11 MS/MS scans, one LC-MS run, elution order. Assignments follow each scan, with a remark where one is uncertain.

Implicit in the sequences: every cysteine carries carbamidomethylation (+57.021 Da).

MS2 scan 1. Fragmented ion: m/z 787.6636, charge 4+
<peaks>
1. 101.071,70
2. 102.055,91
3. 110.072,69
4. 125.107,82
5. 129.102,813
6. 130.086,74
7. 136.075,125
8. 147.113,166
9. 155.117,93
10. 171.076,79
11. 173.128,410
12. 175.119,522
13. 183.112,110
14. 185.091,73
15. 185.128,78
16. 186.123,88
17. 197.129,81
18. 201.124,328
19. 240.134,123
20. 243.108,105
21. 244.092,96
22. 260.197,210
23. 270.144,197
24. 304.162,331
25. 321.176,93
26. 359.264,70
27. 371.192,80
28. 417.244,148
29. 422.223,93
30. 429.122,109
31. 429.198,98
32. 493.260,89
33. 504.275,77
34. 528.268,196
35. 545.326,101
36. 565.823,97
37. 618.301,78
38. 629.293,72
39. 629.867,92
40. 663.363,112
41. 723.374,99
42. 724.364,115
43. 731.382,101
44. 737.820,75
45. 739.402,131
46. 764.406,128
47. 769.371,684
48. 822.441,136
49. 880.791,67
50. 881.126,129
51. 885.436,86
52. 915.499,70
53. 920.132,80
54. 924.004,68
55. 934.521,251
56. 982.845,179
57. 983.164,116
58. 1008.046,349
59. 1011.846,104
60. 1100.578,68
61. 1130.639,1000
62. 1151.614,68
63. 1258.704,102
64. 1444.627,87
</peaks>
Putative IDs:
* LSSTTQNNTGKPATSSANQKPVGLTGLATSSK via the M+1 peak, probability 75%
* LSSTTQNN[+0.9840]TGKPATSSANQKPVGLTGLATSSK, probability 5%
* LSSTTQN[+0.9840]NTGKPATSSANQKPVGLTGLATSSK, probability 5%
Identified fragments (best match): immonium Q (101.071) | y1-H2O (129.102) | y1-NH3 (130.086) | y1 (147.113) | a2 (173.128) | b2-H2O (183.112) | LA internal (185.128) | GK internal (186.123) | PV internal (197.129) | b2 (201.124) | QN internal (243.108) | b3-H2O (270.144) | y3 (321.176) | b4-H2O (371.192) | y4 (422.223) | y5 (493.260) | y12 2+ (565.823) | b6 (618.301) | y13 2+ (629.867) | y7 (663.363) | y8 (764.406) | y19-NH3 2+ (915.499) | y28 3+ (920.132) | y19 2+ (924.004) | y10 (934.521) | y30 3+ (982.845) | y21 2+ (1008.046) | y31 3+ (1011.846) | y12 (1130.639)

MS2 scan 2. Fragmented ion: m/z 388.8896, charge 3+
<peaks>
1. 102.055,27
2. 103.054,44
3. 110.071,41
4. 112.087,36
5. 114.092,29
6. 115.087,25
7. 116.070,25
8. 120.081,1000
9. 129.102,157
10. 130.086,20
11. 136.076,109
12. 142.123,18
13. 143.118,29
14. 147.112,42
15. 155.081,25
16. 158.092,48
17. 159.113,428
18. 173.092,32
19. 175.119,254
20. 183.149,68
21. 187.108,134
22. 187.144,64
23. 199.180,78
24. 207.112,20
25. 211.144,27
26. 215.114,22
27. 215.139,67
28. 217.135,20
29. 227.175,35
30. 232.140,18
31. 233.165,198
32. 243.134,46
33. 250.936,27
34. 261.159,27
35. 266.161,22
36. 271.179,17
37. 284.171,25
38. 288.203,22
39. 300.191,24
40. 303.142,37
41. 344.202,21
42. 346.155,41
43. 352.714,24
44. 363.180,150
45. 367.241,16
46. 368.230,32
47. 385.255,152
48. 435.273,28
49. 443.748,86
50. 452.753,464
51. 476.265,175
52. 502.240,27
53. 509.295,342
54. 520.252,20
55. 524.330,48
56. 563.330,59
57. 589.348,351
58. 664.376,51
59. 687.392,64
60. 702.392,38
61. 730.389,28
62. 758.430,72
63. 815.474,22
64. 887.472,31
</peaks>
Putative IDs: not identified

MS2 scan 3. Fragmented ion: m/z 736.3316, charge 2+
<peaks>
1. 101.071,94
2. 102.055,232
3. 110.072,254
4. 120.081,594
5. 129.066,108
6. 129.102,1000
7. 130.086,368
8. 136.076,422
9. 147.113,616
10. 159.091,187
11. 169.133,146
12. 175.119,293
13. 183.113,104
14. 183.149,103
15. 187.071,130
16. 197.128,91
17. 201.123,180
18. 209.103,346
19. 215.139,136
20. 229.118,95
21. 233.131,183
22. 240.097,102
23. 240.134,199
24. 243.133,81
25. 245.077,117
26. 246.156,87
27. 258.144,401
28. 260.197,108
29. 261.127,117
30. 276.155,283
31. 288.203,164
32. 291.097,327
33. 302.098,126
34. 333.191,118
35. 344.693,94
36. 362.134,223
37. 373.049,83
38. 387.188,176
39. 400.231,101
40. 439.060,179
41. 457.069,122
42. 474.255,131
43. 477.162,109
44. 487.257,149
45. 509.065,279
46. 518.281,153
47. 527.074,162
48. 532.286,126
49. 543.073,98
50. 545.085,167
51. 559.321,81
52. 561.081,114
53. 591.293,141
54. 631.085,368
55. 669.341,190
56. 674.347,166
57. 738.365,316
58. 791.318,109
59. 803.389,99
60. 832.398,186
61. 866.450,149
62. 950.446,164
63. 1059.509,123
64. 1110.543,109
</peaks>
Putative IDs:
* [+27.9949]-FDADEKGYIEEK, probability 90%
Chemical formula: C65H94N14O25; Matched intensity: 43%; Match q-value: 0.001
Identified fragments: immonium E (102.055) | immonium F (120.081) | y1-H2O (129.102) | y1-NH3 (130.086) | immonium Y (136.076) | y1 (147.113) | y2-H2O (258.144) | y2 (276.155) | b2 (291.097) | DAD internal (302.098) | b3 (362.134) | y3-H2O (387.188) | b4 (477.162) | y4 (518.281) | y6 (738.365) | b7 (791.318)

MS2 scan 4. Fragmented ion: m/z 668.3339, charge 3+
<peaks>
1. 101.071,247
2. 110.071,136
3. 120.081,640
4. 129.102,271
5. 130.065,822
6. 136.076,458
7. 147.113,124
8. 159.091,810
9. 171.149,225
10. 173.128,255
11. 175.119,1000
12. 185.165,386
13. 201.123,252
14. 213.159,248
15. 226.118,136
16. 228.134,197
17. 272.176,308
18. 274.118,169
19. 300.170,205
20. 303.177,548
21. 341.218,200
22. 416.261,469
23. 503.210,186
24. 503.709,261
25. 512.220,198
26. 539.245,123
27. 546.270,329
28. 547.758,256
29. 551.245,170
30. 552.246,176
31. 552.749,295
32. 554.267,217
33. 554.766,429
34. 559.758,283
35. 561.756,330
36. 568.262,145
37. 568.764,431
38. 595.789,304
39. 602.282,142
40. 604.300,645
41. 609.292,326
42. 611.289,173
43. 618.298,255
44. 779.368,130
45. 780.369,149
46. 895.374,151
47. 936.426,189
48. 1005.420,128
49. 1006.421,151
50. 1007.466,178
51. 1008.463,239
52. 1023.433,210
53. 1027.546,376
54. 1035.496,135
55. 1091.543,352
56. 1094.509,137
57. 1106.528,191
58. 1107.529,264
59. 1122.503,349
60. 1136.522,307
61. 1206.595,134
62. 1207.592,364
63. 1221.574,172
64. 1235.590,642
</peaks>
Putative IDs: none found

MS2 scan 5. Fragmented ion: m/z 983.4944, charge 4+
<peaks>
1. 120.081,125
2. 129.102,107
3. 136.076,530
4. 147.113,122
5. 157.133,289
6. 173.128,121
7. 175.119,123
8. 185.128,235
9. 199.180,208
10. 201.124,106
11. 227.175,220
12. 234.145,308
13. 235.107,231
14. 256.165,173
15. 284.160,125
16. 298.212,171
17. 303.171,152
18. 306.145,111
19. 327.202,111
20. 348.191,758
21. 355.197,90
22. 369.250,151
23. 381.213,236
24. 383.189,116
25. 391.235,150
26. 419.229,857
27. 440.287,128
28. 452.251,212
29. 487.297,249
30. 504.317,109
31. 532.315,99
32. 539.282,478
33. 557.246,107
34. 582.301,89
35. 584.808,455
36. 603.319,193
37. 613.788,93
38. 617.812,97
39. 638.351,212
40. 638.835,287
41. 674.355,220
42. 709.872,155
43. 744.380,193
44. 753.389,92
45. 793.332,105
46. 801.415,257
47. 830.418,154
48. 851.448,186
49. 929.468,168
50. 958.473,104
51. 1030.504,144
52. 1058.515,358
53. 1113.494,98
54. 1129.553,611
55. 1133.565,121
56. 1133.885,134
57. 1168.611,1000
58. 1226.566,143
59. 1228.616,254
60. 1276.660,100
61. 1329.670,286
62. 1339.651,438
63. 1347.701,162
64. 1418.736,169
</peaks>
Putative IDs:
* ALYAIPGLDYVSHEDILPYTSTDQVPIQHELFER via the M+1 peak, probability 85%
Chemical formula: C180H269N43O56; Matched intensity: 37%
Identified fragments: immonium F (120.081) | immonium Y (136.076) | a2 (157.133) | y1 (175.119) | b2 (185.128) | b3 (348.191) | PGLD internal (383.189) | a4 (391.235) | b4 (419.229) | a5 (504.317) | b5 (532.315) | y9 2+ (584.808) | y6 (830.418) | y7 (958.473) | y17 2+ (1030.504) | y29 3+ (1133.565) | y9 (1168.611)

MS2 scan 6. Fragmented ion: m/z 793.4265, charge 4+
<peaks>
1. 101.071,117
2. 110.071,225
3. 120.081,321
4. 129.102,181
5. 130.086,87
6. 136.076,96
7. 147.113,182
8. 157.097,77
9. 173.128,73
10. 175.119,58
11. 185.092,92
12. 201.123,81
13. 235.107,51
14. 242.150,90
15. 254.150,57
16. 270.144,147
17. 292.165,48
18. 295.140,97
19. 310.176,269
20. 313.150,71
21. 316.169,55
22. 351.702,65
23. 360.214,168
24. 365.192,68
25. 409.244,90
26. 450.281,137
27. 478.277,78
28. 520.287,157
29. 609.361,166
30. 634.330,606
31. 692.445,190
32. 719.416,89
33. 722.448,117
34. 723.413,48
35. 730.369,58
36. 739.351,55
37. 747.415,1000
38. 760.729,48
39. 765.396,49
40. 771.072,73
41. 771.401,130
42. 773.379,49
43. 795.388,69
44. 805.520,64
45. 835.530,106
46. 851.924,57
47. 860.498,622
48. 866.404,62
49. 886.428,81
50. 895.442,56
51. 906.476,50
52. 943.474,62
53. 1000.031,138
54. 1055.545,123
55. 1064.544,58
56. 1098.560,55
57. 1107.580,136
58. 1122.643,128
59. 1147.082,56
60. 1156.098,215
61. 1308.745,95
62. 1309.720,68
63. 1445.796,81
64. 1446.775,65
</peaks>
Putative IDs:
* [+27.9949]-AGLLHNILPSQSTDLHHSVGTELLSLVYK, probability 85%
Chemical formula: C142H228N38O44; Matched intensity: 75%; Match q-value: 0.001
Identified fragments: immonium Q (101.071) | immonium H (110.071) | y1-H2O (129.102) | y1-NH3 (130.086) | immonium Y (136.076) | y1 (147.113) | VG internal (157.097) | LS-CO internal (173.128) | PS internal (185.092) | LS internal (201.123) | a3 (242.150) | b3 (270.144) | y2-H2O (292.165) | PSQ-H2O internal (295.140) | y2 (310.176) | PSQ internal (313.150) | LHN internal (365.192) | y3 (409.244) | LLHN internal (478.277) | b5 (520.287) | y5 (609.361) | b6 (634.330) | a7 (719.416) | y6 (722.448) | b7 (747.415) | y21 3+ (771.072) | y21 3+ isotope (771.401) | y7 (835.530) | b8 (860.498) | y18 2+ (1000.031) | y19-NH3 2+ (1055.545) | y20-H2O 2+ (1098.560) | y20 2+ (1107.580) | y10 (1122.643) | y21-H2O 2+ (1147.082) | y21 2+ (1156.098) | y12 (1308.745) | y13 (1445.796)

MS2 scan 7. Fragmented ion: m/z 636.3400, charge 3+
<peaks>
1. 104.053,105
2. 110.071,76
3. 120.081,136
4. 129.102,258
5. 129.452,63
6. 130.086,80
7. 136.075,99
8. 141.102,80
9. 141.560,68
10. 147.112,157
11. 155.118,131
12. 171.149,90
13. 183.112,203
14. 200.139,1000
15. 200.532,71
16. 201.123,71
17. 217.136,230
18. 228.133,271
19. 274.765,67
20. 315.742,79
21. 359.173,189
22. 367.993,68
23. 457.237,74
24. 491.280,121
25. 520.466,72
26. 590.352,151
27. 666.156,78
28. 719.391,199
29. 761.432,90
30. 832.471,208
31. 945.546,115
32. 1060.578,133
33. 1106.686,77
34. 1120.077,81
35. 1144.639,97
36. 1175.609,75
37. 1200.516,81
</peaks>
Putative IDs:
* NIMINLM[+15.9949]DILEVDTKK via the M+1 peak, probability 90%
* NIM[+15.9949]INLMDILEVDTKK via the M+1 peak, probability 10%
Chemical formula: C82H144N20O27S2; Matched intensity: 55%; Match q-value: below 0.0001
Identified fragments (best match): immonium M (104.053) | y1-H2O (129.102) | y1-NH3 (130.086) | y1 (147.112) | a2 (200.139) | b2 (228.133) | b3 (359.173) | y4 (491.280) | y5 (590.352) | y6 (719.391) | y7 (832.471) | y9 (1060.578)

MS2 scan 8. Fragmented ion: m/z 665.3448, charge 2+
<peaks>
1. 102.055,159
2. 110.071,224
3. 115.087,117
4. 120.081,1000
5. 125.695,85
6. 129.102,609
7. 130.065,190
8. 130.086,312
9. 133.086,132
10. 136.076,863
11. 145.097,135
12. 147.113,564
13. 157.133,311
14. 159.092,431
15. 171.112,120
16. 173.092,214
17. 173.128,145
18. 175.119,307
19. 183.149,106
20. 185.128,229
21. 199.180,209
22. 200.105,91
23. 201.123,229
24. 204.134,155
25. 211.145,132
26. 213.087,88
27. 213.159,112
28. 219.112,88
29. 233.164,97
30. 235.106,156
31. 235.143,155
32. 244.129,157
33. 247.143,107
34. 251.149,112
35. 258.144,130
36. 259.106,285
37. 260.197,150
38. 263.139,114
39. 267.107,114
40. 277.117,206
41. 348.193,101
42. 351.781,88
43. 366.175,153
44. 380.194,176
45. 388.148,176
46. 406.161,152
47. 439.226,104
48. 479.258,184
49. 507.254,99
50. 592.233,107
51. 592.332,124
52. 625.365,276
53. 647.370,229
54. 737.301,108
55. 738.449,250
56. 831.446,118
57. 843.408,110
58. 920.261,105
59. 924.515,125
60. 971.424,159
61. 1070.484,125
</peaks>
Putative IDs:
* [+27.9949]-FTEWLHEVLK, probability 80%
* FT[+27.9949]EWLHEVLK, probability 5%
Identified fragments (best match): immonium E (102.055) | immonium H (110.071) | immonium F (120.081) | y1-H2O (129.102) | y1-NH3 (130.086) | y1 (147.113) | immonium W (159.092) | b2-H2O (259.106) | y2 (260.197) | b2 (277.117) | HEV internal (366.175) | LHE internal (380.194) | b3-H2O (388.148) | b3 (406.161) | LHEV internal (479.258) | b4 (592.233) | y5 (625.365) | y6 (738.449) | y7 (924.515) | b7 (971.424) | b8 (1070.484)

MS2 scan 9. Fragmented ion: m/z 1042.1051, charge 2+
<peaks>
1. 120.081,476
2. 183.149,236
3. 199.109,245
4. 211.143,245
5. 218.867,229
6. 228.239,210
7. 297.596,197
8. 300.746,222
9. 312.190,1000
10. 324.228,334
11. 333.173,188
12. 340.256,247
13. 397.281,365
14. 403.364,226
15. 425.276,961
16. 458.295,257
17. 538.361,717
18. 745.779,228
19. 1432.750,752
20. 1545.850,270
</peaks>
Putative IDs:
* TPIIIIPAATTSLITMLN[+0.9840]AK, probability 80%
Identified fragments: PI-CO internal (183.149) | b2 (199.109) | PI internal (211.143) | b3 (312.190) | PII internal (324.228) | y3 (333.173) | III internal (340.256) | a4 (397.281) | b4 (425.276) | b5 (538.361) | y14 (1432.750) | y15 (1545.850)

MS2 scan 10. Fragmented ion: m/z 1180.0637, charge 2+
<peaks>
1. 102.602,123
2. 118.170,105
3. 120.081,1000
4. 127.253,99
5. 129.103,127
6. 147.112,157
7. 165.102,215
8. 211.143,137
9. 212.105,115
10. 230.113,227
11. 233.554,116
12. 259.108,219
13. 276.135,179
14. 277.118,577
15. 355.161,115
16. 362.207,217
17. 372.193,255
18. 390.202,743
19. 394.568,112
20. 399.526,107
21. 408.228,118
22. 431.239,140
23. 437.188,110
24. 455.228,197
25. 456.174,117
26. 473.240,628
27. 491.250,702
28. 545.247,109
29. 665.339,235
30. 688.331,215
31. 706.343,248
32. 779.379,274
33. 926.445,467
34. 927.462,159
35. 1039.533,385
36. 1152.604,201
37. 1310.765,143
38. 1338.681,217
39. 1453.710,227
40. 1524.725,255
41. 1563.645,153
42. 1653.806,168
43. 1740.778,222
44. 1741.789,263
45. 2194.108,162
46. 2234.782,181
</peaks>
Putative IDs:
* [+27.9949]-FTLTQSEADADILFNFSHFK, probability 90%
Chemical formula: C109H155N25O34; Matched intensity: 70%; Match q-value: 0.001
Identified fragments: immonium F (120.081) | y1-H2O (129.103) | y1 (147.112) | TQ internal (230.113) | b2-H2O (259.108) | b2 (277.118) | a3 (362.207) | b3-H2O (372.193) | b3 (390.202) | y3 (431.239) | b4-H2O (473.240) | b4 (491.250) | y5 (665.339) | b6-H2O (688.331) | b6 (706.343) | y6 (779.379) | y7 (926.445) | y8 (1039.533) | y9 (1152.604) | y11 (1338.681) | y12 (1453.710) | y13 (1524.725) | y14 (1653.806)

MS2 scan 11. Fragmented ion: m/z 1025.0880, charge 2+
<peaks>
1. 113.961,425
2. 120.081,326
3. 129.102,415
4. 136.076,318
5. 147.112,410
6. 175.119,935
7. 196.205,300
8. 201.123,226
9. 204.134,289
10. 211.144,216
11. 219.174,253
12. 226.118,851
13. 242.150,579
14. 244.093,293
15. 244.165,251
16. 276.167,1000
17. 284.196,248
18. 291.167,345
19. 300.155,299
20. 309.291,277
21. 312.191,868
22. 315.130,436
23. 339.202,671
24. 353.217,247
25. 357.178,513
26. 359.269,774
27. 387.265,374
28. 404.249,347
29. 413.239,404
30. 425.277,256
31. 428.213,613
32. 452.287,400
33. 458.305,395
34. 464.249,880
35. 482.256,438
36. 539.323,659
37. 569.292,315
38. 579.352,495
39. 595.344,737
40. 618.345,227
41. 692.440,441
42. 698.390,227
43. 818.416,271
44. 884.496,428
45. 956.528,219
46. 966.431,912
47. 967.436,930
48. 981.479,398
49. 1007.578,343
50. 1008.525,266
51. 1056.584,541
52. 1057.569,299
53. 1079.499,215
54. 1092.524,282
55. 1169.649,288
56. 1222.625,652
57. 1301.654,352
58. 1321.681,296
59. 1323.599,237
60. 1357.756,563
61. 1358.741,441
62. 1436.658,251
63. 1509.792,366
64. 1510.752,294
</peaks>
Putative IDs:
* [+27.9949]-VLPQLISTITASVQNPALR, probability 40%
Identified fragments: y1 (175.119) | b5 (579.352) | b6 (692.440) | y6 (698.390) | y8 (884.496) | y10 (1056.584) | y11 (1169.649) | y13 (1357.756)

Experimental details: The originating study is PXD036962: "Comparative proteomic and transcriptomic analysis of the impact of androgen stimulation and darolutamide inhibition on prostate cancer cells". The origin of the sample is Homo sapiens. VCaP cells lysed in 5% SDS, trypsin digestion (S-trap), high-pH reverse phase fractionation into 6 fractions, 2 h nanoLC-MS/MS on Q Exactive Plus, label-free quantification with MaxQuant. Recorded for this sample: strain: VCaP; material: prostate cancer cell line. The protease here was trypsin. Setup: Q Exactive Plus, HCD.